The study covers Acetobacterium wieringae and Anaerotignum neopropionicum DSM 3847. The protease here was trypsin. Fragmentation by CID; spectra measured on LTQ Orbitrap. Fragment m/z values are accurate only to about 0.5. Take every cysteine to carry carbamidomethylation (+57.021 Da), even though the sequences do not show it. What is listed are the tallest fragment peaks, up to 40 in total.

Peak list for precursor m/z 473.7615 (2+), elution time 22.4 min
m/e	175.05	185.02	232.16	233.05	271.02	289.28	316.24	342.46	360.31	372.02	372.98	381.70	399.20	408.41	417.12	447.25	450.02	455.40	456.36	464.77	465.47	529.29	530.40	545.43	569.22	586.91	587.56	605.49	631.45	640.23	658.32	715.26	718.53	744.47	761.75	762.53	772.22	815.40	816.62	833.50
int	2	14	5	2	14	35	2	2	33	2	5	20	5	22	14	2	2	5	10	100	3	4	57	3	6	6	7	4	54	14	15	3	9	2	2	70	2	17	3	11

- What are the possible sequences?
  1) IAMTGLAGGR (99%)

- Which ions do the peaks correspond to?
  175.05 y1, 185.02 b2, 232.16 y2, 289.28 y3, 316.24 b3, 360.31 y4, 381.70 y8++, 399.20 b4-H2O, 408.41 y9-H2O++, 417.12 b4, 455.40 y5-H2O, 456.36 b5-H2O or y5-NH3, 464.77 p-H2O++, 530.40 y6, 587.56 b6, 631.45 y7, 640.23 b7-H2O, 658.32 b7, 715.26 b8, 762.53 y8, 815.40 y9-H2O, 833.50 y9

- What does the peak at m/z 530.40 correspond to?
  What appears at m/z 530.40 is y6, namely the last 6 residues (GLAGGR), charge 1+.

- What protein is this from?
  Acyl-CoA dehydrogenase (acdA_1, A0A136WBL6, Anaerotignum neopropionicum), residues 234 to 243.

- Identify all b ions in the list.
  b2, b3, b4, b6, b7 and b8.